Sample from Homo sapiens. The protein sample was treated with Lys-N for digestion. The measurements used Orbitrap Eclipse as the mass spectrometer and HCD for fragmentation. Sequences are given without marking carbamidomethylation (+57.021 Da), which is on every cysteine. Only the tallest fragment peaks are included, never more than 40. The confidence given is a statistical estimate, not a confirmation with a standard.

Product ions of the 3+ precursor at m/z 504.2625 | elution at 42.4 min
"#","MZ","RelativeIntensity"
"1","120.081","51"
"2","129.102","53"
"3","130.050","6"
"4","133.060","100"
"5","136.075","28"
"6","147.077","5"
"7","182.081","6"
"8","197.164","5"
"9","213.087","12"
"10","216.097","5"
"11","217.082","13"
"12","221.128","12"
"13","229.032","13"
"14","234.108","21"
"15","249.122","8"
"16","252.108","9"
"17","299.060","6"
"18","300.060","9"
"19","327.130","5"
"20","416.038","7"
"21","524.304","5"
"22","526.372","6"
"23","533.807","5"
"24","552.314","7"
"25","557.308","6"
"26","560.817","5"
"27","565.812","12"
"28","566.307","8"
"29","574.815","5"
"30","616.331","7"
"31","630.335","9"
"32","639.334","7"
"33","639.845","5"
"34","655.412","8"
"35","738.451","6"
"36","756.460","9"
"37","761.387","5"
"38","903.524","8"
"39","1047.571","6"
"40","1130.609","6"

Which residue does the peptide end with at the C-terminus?
That is asparagine (N).

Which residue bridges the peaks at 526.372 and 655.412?
Here the gap is 129.040, a match for glutamate (E) with its residue mass of 129.043.

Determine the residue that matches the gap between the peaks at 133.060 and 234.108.
A difference of 101.048 is observed; it matches threonine (T), residue mass 101.048.

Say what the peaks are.
y1	133.060
y2	234.108
b2(2+)	129.102
b5	526.372
b6	655.412
b7	756.460
b8	903.524
b10	1047.571
b10(2+)	524.304
b11(2+)	574.815
b12(2+)	639.334
y2-H2O	216.097
y2-NH3	217.082
b7-H2O	738.451
b11-H2O	1130.609
b11-H2O(2+)	565.812
b11-NH3(2+)	566.307
b12-H2O(2+)	630.335
internal TF-CO	221.128
internal TF	249.122
immonium F	120.081

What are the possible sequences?
KKGVLETFSGTETN, 0.99

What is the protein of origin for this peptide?
GTP:AMP phosphotransferase AK3, mitochondrial (AK3, Q9UIJ7), residues 189 to 202.

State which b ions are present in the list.
b2, b5, b6, b7, b8, b10, b11 and b12.

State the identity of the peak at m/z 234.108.
Assignment for m/z 234.108: y2, i.e. the last 2 residues (TN), charge 1+.

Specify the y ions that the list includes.
y1 and y2.